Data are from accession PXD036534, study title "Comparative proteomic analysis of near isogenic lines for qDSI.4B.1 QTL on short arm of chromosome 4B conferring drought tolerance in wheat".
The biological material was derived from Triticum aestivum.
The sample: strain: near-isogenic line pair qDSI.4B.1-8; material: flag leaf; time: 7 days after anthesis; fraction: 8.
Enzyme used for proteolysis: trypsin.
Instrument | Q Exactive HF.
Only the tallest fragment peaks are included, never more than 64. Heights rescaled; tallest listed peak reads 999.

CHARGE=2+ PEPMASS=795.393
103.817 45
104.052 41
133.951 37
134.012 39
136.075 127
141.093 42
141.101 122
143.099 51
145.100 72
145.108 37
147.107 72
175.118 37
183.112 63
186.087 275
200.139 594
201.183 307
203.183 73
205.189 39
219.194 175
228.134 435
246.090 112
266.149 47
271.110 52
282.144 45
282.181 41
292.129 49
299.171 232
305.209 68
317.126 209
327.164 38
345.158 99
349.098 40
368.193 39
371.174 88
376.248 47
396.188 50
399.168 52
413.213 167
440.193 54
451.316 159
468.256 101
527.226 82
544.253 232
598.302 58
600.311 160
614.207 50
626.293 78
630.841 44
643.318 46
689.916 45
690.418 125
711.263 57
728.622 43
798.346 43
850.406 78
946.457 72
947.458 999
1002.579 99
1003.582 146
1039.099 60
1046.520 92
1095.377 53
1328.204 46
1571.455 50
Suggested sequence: NIANMVPSYC(mmts)K(itraq8)
Match confidence: 0.99
Mods: methylthio (MMTS) blocking on C10 and an iTRAQ 8-plex tag on K11
Formula: C61[13C]7H112N17[15N]O19S3
Backbone bonds with an ion: 8 of 10
Measured neutral mass: 1588.771 Da
Stretches of unproven order: N1-I2, S8-Y9
Peak identities:
103.817 45 [n/a]
104.052 41 [Imm-M]
133.951 37 [n/a]
134.012 39 [n/a]
136.075 127 [Imm-Y]
141.093 42 [n/a]
141.101 122 [n/a]
143.099 51 [n/a]
145.100 72 [n/a]
145.108 37 [n/a]
147.107 72 [n/a]
175.118 37 [n/a]
183.112 63 [n/a]
186.087 275 [int. AN]
200.139 594 [a2+]
201.183 307 [n/a]
203.183 73 [n/a]
205.189 39 [n/a]
219.194 175 [n/a]
228.134 435 [b2+]
246.090 112 [int. NM]
266.149 47 [n/a]
271.110 52 [n/a]
282.144 45 [b3-NH3+]
282.181 41 [n/a]
292.129 49 [n/a]
299.171 232 [b3+]
305.209 68 [cleaved tag]
317.126 209 [int. ANM]
327.164 38 [n/a]
345.158 99 [int. NMV]
349.098 40 [n/a]
368.193 39 [n/a]
371.174 88 [n/a]
376.248 47 [n/a]
396.188 50 [b4-NH3+]
399.168 52 [n/a]
413.213 167 [b4+]
440.193 54 [n/a]
451.316 159 [y1+]
468.256 101 [n/a]
527.226 82 [b5-NH3+]
544.253 232 [b5+]
598.302 58 [n/a]
600.311 160 [y2+]
614.207 50 [n/a]
626.293 78 [b6-NH3+]
630.841 44 [n/a]
643.318 46 [b6+]
689.916 45 [n/a]
690.418 125 [n/a]
711.263 57 [n/a]
728.622 43 [n/a]
798.346 43 [n/a]
850.406 78 [y4+]
946.457 72 [n/a]
947.458 999 [y5+]
1002.579 99 [n/a]
1003.582 146 [n/a]
1039.099 60 [n/a]
1046.520 92 [y6+]
1095.377 53 [n/a]
1328.204 46 [n/a]
1571.455 50 [n/a]